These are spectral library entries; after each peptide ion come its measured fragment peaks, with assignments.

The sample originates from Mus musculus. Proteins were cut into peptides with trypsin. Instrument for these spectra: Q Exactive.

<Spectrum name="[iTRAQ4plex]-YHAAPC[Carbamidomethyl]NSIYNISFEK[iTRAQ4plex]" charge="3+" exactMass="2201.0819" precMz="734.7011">
<Mz>110.071 120.081 136.076 141.102 145.109 169.097 175.119 200.140 207.113 209.103 228.182 230.096 233.092 258.091 258.638 262.131 278.113 291.215 291.697 294.157 308.173 313.199 327.196 341.211 344.102 361.198 362.715 372.133 374.214 377.193 397.165 398.252 402.247 408.701 412.249 420.258 422.698 434.215 441.155 445.232 459.165 479.720 492.235 503.302 514.230 516.269 523.236 527.228 559.312 567.327 587.306 636.348 654.359 750.353 753.380 767.443 844.389 881.486 913.416 958.433 984.455 1027.442 1044.550 1081.506</Mz>
<height>8 6 32 4 13 6 8 7 7 5 6 11 6 18 5 4 16 62 5 11 7 16 36 5 5 7 35 14 11 5 5 8 15 11 13 31 10 8 19 22 13 11 4 10 27 48 16 4 5 30 100 5 62 4 5 15 6 13 6 5 5 9 14 27</height>
<ion>"immonium H" "immonium F" "immonium Y" "int. AP-28" "tag ion" "int. AP" "" "" "" "int. HA" "" "int. PC[Carbamidomethyl]-28" "" "int. PC[Carbamidomethyl]" "b(3)^2" "" "int. YN" "y(1)" "" "b(4)^2" "b(1)" "" "" "" "" "" "" "int. PC[Carbamidomethyl]N" "" "int. HAAP" "" "" "y(2)-18" "" "" "y(2)" "b(6)^2" "" "" "b(2)" "int. PC[Carbamidomethyl]NS" "b(7)^2" "" "" "b(8)-18^2" "b(3)" "b(8)^2" "" "a(4)" "y(3)" "b(4)" "y(4)-18" "y(4)" "" "" "y(5)" "b(6)" "y(6)" "" "b(7)" "" "" "y(7)" ""</ion>
</Spectrum>
Confidence: almost certain

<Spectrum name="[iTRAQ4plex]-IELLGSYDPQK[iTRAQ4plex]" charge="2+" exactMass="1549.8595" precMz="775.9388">
<Mz>110.071 120.081 133.043 136.076 145.109 158.092 175.119 216.182 226.118 228.182 230.198 243.134 244.177 246.157 250.118 258.193 259.152 262.150 291.215 308.171 313.199 331.209 359.241 387.236 388.268 401.263 402.247 402.283 404.299 412.268 419.274 422.215 429.257 430.243 430.278 448.266 472.326 481.289 485.320 498.315 500.320 507.306 515.326 516.326 521.305 524.246 529.346 535.300 551.274 603.310 613.404 633.347 637.334 644.374 670.426 684.367 739.447 797.395 854.415 938.470 953.482 965.477 1035.540 1051.554</Mz>
<height>13 7 4 14 41 4 19 6 4 7 6 3 7 4 3 10 7 3 55 3 3 13 7 34 4 4 12 8 3 8 9 9 5 5 26 3 14 6 4 3 34 5 6 100 11 3 10 9 5 3 8 6 3 12 4 8 4 5 7 7 4 3 3 3</height>
<ion>"" "" "" "immonium Y" "tag ion" "" "" "" "int. PQ" "" "a(1)" "int. EL" "" "" "" "b(1)" "" "" "y(1)" "" "" "" "a(2)" "b(2)" "" "y(2)-18" "y(2)-17" "" "" "" "y(2)" "" "" "" "" "" "a(3)" "" "" "y(3)-18" "b(3)" "" "" "y(3)" "" "" "" "" "" "" "b(4)" "" "" "" "b(5)" "" "b(6)-18" "" "" "y(7)" "" "" "b(8)" "y(8)"</ion>
</Spectrum>
Confidence: almost certain

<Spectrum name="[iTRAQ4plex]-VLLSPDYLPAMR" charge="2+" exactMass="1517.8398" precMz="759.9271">
<Mz>110.071 112.087 120.081 136.076 145.109 157.108 158.092 159.092 161.104 163.119 169.097 175.119 212.139 213.087 215.114 216.182 244.177 255.145 258.193 259.143 272.172 289.132 291.215 300.118 300.138 312.166 329.267 344.160 357.261 376.149 381.187 388.268 399.198 413.181 414.217 431.193 442.207 442.351 457.222 463.180 470.203 470.346 474.249 479.796 489.234 533.323 539.367 557.377 576.264 587.334 675.315 717.356 724.339 729.365 741.368 750.397 769.460 845.496 865.424 962.476 1049.508 1162.593 1275.676 1374.746</Mz>
<height>13 6 10 28 60 5 13 6 7 12 14 57 9 12 8 29 53 83 6 14 8 10 15 6 9 57 6 24 47 19 8 10 16 25 9 7 8 17 45 8 14 23 33 5 5 8 16 10 6 7 6 14 6 6 14 100 8 5 9 72 67 38 37 29</height>
<ion>"" "immonium R-17" "" "immonium Y" "tag ion" "y(1)-18" "y(1)-17" "" "" "" "int. PA" "y(1)" "" "int. PD" "" "a(1)" "b(1)" "" "" "" "" "y(2)-17" "" "int. SPD" "int. PAM" "" "a(2)" "" "b(2)" "int. PDY" "" "" "" "" "" "" "" "a(3)" "y(4)-17" "int. SPDY" "" "b(3)" "y(4)" "" "int. PDYL" "" "b(4)-18" "b(4)" "" "y(5)" "" "" "" "" "" "y(6)" "b(6)" "" "y(7)" "y(8)" "y(9)" "y(10)" "y(11)" ""</ion>
</Spectrum>
Confidence: almost certain

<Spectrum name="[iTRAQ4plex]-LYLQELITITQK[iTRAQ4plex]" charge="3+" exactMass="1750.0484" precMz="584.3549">
<Mz>101.071 102.055 110.071 120.081 136.076 145.108 159.092 167.081 175.119 183.149 187.144 197.129 202.130 211.144 215.139 228.182 230.066 258.193 291.215 358.124 386.252 388.267 400.268 401.263 402.246 404.298 415.752 419.274 421.257 429.750 452.225 458.309 459.232 471.235 471.305 476.261 485.321 506.344 513.791 520.321 534.341 542.342 551.367 572.315 614.363 633.407 662.401 671.385 691.357 693.365 701.360 713.431 723.344 734.454 770.455 774.410 774.908 791.442 802.908 803.409 847.538 895.545 904.526 1461.712</Mz>
<height>11 12 24 42 34 30 15 16 13 14 20 9 9 10 15 11 14 17 86 12 13 8 12 8 23 7 8 13 29 9 7 15 18 7 9 7 20 8 34 66 31 8 9 9 8 18 36 70 18 11 8 9 13 35 42 10 11 100 28 35 9 13 33 8</height>
<ion>"immonium Q" "immonium E" "" "" "immonium Y" "tag ion" "" "" "" "" "int. IT-28" "int. IT-18" "" "" "int. IT" "" "" "b(1)" "y(1)" "" "" "" "" "y(2)-18" "y(2)-17" "" "" "y(2)" "b(2)" "" "" "" "" "" "" "" "" "a(3)" "" "y(3)" "b(3)" "" "" "" "" "y(4)" "b(4)" "" "" "" "" "" "" "y(5)" "" "b(5)-17" "" "b(5)" "" "" "y(6)" "" "b(6)" ""</ion>
</Spectrum>
Confidence: almost certain

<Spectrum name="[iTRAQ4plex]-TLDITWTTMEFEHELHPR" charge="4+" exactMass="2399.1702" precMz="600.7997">
<Mz>104.053 110.071 120.081 130.065 130.086 136.076 145.108 157.097 159.092 175.119 185.092 187.087 205.101 229.081 233.095 246.157 247.129 255.145 260.139 261.091 272.171 278.175 291.215 300.119 316.132 318.167 320.170 359.241 371.277 373.255 388.267 394.711 409.231 413.203 429.258 440.324 474.268 484.363 500.295 501.280 522.313 532.768 557.315 559.357 583.325 587.352 597.289 644.374 647.293 651.357 662.809 670.389 677.338 688.400 697.402 713.333 760.376 769.487 788.416 903.506 917.460 1064.525 1193.573 1324.605</Mz>
<height>5 15 12 40 5 11 14 10 92 28 8 9 8 11 11 10 7 5 7 6 44 5 18 18 7 5 5 8 7 13 7 12 20 5 6 8 100 15 11 6 28 7 5 7 9 38 10 8 8 28 11 35 12 16 6 11 12 7 33 5 13 20 19 6</height>
<ion>"immonium M" "immonium H" "immonium F" "" "" "" "tag ion" "" "immonium W" "y(1)" "" "" "int. TM-28" "" "int. TM" "b(1)" "" "y(2)-17" "" "int. ME" "y(2)" "" "" "" "" "" "" "b(2)" "" "" "" "y(6)^2" "y(3)" "" "" "" "b(3)" "" "" "" "y(4)" "y(8)^2" "" "a(4)" "" "b(4)" "y(9)^2" "" "" "y(5)" "y(10)^2" "b(5)-18" "" "b(5)" "" "y(11)^2" "" "" "y(6)" "" "y(7)" "y(8)" "y(9)" "y(10)"</ion>
</Spectrum>
Confidence: almost certain

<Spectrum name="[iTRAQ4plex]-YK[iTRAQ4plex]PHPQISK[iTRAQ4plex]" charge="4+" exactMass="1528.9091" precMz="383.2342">
<Mz>101.071 110.072 120.081 129.066 145.108 145.114 163.118 175.119 191.129 191.620 196.145 197.129 198.124 207.124 214.131 214.155 226.119 228.183 235.119 246.194 262.151 262.834 269.646 276.691 280.178 290.689 291.215 301.199 308.173 310.192 325.218 339.218 347.710 350.212 360.237 362.218 370.258 375.203 376.244 378.247 385.750 388.232 388.268 392.746 393.247 393.747 398.252 407.745 410.228 419.242 436.268 473.321 479.322 491.332 552.376 579.326 580.371 601.380 602.364 619.390 622.334 642.386 670.381 814.485</Mz>
<height>5 42 4 3 25 3 4 6 3 3 4 7 11 32 3 4 28 9 5 3 3 8 4 13 4 16 48 42 8 6 4 3 3 5 5 3 13 3 3 97 5 2 3 6 7 100 4 25 5 5 16 3 6 40 4 2 9 5 36 9 3 16 4 3</height>
<ion>"immonium Q" "immonium H" "" "" "tag ion" "" "" "" "" "" "" "" "int. PQ-28" "int. PH-28" "y(6)^4" "" "int. PQ" "" "int. PH" "" "" "" "" "" "a(1)" "b(2)^2" "y(1)" "" "b(1)" "" "" "b(3)^2" "" "y(5)-17^2" "y(2)-18" "" "int. K[iTRAQ4plex]P" "" "" "y(2)" "" "" "" "" "" "" "" "b(4)^2" "" "" "" "y(3)-18" "" "y(3)" "a(2)" "" "b(2)" "y(4)-18" "y(4)-17" "y(4)" "" "" "" "b(4)"</ion>
</Spectrum>
Confidence: almost certain